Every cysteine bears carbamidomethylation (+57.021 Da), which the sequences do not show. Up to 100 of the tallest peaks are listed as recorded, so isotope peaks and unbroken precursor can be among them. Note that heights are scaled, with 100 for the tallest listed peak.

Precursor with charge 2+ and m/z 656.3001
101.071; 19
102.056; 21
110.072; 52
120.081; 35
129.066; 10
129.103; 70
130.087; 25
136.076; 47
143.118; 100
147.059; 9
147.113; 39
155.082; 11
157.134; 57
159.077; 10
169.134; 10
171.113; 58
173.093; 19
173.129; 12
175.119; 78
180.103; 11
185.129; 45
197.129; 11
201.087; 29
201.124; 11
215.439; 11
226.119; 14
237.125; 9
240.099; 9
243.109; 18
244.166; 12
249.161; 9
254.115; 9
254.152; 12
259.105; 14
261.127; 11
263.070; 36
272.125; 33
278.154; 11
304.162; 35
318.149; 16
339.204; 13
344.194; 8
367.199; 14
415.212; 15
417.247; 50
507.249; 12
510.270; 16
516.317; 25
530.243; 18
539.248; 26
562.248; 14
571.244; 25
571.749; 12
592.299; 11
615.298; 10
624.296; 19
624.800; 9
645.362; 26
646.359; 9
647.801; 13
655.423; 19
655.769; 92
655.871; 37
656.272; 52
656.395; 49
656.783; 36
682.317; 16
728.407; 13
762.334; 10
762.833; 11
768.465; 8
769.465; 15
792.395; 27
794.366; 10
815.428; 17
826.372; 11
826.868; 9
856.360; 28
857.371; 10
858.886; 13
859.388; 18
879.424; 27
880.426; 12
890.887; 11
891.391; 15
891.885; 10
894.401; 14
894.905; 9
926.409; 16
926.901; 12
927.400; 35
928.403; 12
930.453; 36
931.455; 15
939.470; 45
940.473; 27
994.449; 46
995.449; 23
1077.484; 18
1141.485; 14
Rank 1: GLM(ox)DSM(ox)EVLER (confidence 99%)
Mods: oxidation on M3 and oxidation on M6
Chemical formula: C52H90N14O21S2
Intensity explained: 32%
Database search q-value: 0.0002
Source protein: L-type lectin-like domain-containing protein (Esi_0227_0052, D7FS50)
Precursor neutral mass: 1310.586 Da
Order taken from the database: G1-L2
Assignments: 175.119: y1 +R, 304.162: y2 +E, 417.247: y3 +L, 516.317: y4 +V, 645.362: y5 +E, 792.395: y6 +M(ox), 879.424: y7 +S, 994.449: y8 +D, 1141.485: y9 +M(ox), 571.244: y9 2+, 171.113: b2 +GL, 318.149: b3 +M(ox), 815.428: y7-CH4SO, 930.453: y8-CH4SO, 1077.484: y9-CH4SO, 539.248: y9-CH4SO 2+, 562.248: y9-H2O 2+, 254.152: b3-CH4SO, 143.118: a2, 102.056: immonium E, 571.749: y9 2+ M+1, 880.426: y7 M+1, 931.455: y8-CH4SO M+1, 995.449: y8 M+1

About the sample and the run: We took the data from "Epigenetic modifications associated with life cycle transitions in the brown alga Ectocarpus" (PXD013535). The sample originates from Ectocarpus siliculosus. Proteolytic enzyme: trypsin. These are HCD spectra acquired on Q Exactive HF-X.